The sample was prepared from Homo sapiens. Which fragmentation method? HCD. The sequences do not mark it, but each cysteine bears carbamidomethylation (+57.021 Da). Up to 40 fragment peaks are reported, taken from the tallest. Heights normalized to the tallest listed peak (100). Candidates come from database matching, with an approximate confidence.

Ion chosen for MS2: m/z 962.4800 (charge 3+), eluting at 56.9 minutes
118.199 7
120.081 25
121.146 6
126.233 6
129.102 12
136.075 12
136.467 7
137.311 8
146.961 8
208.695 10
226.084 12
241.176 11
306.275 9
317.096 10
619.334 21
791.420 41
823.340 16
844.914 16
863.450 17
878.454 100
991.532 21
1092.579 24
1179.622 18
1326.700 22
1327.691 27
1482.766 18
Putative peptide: AKENENSSPVAGAFGVFSTISTAVQSTGK picked at isotope +1, probability 0.80
Precursor neutral mass: 2884.418 Da (M+1 peak)
Peak labels: F immonium = 120.081; y1-H2O = 129.102; y6 = 619.334; y8 = 791.420; y9 = 878.454; y10 = 991.532; y11 = 1092.579; y12 = 1179.622; y15 = 1482.766